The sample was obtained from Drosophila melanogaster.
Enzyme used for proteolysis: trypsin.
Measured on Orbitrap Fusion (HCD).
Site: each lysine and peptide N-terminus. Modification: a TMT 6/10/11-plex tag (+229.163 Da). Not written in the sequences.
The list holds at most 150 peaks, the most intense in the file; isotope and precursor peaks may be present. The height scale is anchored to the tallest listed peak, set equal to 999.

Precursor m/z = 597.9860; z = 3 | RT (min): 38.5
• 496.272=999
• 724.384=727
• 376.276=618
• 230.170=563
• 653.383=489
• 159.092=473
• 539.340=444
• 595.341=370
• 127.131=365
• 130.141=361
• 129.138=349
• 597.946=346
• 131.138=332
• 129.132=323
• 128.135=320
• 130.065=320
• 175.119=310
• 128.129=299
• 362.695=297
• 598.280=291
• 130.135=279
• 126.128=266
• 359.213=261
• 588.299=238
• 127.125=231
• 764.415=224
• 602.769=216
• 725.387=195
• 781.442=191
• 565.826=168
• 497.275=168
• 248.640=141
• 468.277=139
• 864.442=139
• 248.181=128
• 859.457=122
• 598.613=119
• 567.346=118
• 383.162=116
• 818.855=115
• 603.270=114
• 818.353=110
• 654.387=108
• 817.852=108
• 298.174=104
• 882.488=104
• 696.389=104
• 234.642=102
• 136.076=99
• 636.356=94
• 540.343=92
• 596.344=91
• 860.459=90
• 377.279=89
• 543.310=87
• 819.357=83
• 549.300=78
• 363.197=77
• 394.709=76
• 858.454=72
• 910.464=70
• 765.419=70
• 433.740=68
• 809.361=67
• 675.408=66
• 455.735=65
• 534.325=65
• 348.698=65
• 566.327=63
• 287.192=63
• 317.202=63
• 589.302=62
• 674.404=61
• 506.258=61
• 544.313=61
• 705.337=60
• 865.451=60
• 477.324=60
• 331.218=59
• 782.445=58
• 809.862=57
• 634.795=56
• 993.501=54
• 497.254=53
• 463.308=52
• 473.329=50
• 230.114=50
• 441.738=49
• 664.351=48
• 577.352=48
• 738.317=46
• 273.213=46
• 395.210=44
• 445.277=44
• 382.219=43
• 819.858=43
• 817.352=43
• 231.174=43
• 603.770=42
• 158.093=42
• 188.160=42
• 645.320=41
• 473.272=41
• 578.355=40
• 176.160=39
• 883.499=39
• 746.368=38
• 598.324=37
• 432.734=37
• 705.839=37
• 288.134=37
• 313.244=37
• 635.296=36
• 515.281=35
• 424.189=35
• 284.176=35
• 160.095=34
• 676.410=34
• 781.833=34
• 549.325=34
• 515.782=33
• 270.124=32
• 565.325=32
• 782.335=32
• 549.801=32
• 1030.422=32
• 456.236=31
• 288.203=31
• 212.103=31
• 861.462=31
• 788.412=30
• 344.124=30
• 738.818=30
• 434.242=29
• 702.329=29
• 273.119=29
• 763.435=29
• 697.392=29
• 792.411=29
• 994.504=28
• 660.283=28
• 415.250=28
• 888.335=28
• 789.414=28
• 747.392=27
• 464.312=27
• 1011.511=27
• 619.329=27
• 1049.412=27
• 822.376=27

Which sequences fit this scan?
EHVEWTQNYK (prob. 0.99)

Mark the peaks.
* 126.128 = reporter
* 127.125 = reporter
* 127.131 = reporter
* 128.129 = reporter
* 128.135 = reporter
* 129.132 = reporter
* 129.138 = reporter
* 130.135 = reporter
* 130.141 = reporter
* 131.138 = reporter
* 136.076 = imm(Y)
* 159.092 = imm(W)
* 160.095 = imm(W) iso1
* 212.103 = internal TQ-H2O
* 230.114 = internal TQ
* 230.170 = whole tag
* 231.174 = whole tag iso1
* 248.640 = b2++
* 270.124 = internal WT-H2O
* 288.134 = internal WT
* 298.174 = b3++
* 331.218 = a1+
* 359.213 = b1+
* 362.695 = b4++
* 363.197 = b4++ iso1
* 376.276 = y1+
* 377.279 = y1+ iso1
* 455.735 = b5++
* 456.236 = b5++ iso1
* 468.277 = a2+
* 496.272 = b2+
* 497.254 = b6-H2O++
* 497.275 = b2+ iso1
* 506.258 = b6++
* 539.340 = y2+
* 540.343 = y2+ iso1
* 567.346 = a3+
* 595.341 = b3+
* 596.344 = b3+ iso1
* 636.356 = y3-NH3+
* 653.383 = y3+
* 654.387 = y3+ iso1
* 696.389 = a4+
* 697.392 = a4+ iso1
* 724.384 = b4+
* 725.387 = b4+ iso1
* 763.435 = y4-H2O+
* 764.415 = y4-NH3+
* 765.419 = y4-NH3+ iso1
* 781.442 = y4+
* 782.445 = y4+ iso1
* 882.488 = y5+
* 883.499 = y5+ iso1
* 910.464 = b5+
* 993.501 = b6-H2O+
* 994.504 = b6-H2O+ iso1
* 1011.511 = b6+
Looks chimeric with: NAQLSDVASPNSK (3+, m/z 597.00): b2+ 415.250, y2+ 463.308, b3+ 543.310, y3+ 577.352, y4+ 674.404, b6+ 858.454